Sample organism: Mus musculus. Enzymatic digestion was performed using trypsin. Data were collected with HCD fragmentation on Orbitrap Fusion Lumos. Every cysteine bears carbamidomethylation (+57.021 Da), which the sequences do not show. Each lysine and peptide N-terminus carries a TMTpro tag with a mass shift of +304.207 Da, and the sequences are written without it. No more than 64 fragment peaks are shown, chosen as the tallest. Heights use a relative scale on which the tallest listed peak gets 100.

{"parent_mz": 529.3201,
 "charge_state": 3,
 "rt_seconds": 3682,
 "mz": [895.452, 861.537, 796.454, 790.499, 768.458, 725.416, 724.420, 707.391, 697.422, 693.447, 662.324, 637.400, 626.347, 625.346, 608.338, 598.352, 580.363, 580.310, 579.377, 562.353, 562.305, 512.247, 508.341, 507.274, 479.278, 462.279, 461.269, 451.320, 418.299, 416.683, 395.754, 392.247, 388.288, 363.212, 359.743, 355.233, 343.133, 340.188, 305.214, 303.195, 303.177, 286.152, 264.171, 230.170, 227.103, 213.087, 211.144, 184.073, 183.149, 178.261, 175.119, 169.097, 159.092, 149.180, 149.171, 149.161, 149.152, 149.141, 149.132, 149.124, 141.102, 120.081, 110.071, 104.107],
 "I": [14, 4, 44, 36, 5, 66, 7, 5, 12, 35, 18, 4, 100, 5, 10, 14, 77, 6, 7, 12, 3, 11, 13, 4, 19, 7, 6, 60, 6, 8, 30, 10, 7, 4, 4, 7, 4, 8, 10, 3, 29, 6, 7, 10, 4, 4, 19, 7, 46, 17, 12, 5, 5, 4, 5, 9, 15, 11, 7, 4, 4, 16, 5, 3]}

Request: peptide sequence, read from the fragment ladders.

With a charge of 3+, the precursor at m/z 529.3201 amounts to 1584.938 Da as a neutral molecule.

y ions read from the C-terminal end; the starting point is water plus a proton (19.018):
y1 451.320: +432.302 = K(+304.21)
y2 580.363: +129.043 = E
y3 693.447: +113.084 = L/I
y4 790.499: +97.052 = P
y5 861.537: +71.038 = A
Gap between the last y ion and the whole peptide (MH+): 724.41 = a stretch that the mass alone does not identify

b series read N-terminus first; origin at a proton (1.007):
b1 392.247: +391.240 = S with the terminal +304.21
b2 479.278: +87.031 = S
b3 626.347: +147.069 = F
b4 725.416: +99.069 = V
b5 796.454: +71.038 = A

The peptide assignment is SSFVAPLEK, for which the calculated mass is 1584.937 Da. Caveat: nothing in these steps tells L from I.

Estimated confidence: 99%
Peaks accounted for:
y1 451.320
y2 580.363
y3 693.447
y4 790.499
y4^2 395.754
y5 861.537
b1 392.247
b2 479.278
b3 626.347
b4 725.416
b5 796.454
y2-H2O 562.353
b2-H2O 461.269
b3-H2O 608.338
a3 598.352
a4 697.422
a5 768.458
int AP-CO 141.102
int AP 169.097
int PL-CO 183.149
int PL 211.144
int PLE 340.188
imm F 120.081
tag ion 305.214